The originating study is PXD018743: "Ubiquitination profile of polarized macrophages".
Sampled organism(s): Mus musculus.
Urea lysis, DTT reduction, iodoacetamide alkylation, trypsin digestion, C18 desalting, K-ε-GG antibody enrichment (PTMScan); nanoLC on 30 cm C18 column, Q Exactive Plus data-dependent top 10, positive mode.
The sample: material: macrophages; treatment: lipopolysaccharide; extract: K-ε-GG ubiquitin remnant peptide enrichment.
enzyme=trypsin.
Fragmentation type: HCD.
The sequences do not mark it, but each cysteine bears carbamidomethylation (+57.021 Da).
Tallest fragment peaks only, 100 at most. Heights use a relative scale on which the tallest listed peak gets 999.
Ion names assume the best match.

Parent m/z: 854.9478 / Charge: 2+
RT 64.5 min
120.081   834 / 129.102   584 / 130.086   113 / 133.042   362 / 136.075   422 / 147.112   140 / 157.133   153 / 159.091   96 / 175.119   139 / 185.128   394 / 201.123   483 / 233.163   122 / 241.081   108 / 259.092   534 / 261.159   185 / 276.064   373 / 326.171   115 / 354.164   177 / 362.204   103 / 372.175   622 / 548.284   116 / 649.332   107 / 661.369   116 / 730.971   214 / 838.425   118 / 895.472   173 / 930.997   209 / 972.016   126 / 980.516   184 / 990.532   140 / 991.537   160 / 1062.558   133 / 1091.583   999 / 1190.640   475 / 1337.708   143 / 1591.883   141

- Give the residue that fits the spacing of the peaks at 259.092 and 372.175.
  Gap: 113.083 | Match: leucine or isoleucine (L/I) | Residue mass: 113.084

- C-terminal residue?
  It is lysine (K).

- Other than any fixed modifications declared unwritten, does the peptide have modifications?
  Yes: a diglycine remnant of ubiquitin on K8.

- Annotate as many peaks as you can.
  120.08: Imm-F; 129.10: y1-H2O; 130.09: y1-NH3; 147.11: y1; 159.09: Imm-W; 201.12: VT internal; 233.16: LF-CO internal; 241.08: b2-H2O; 259.09: b2; 261.16: LF internal; 354.16: b3-H2O; 362.20: y3; 372.18: b3; 548.28: y4; 661.37: y5; 990.53: y7; 991.54: y7 iso1; 1091.58: y8; 1190.64: y9; 1337.71: y10

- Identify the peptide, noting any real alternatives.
  EELFVTSK[GG]LWNTK
Certainty: very high

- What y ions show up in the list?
  y1, y3, y4, y5, y7, y8, y9 and y10.